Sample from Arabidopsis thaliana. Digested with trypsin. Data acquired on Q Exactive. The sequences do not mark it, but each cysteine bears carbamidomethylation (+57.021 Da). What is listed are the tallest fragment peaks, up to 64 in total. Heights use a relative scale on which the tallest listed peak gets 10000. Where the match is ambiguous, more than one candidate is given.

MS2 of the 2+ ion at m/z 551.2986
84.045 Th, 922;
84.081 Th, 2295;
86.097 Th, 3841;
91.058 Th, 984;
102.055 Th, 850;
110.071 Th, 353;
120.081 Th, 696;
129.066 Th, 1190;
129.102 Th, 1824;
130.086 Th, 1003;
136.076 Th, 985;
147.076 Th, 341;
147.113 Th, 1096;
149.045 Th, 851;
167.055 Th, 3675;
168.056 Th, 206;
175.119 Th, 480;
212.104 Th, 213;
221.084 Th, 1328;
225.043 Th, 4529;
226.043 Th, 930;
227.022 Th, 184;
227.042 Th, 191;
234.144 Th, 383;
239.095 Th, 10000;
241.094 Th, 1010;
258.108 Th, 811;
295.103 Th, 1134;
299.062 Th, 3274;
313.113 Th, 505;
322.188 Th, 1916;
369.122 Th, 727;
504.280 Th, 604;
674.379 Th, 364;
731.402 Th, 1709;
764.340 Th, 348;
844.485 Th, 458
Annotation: 147.113 is y1 +K, 504.280 is y5, 674.379 is y7 +GL, 731.402 is y8 +G, 844.485 is y9 +I, 258.108 is b2 +EQ, 129.102 is y1-H2O, 130.086 is y1-NH3, 102.055 is a1, 84.045 is E-H2O immonium, 84.081 is K-NH3 immonium, 86.097 is L/I immonium
Candidates, best first:
- EQIGGLSGNVK 0.98
Elemental formula: C46H80N14O17 | Intensity explained: 30% | Bonds covered: 5 of 10 | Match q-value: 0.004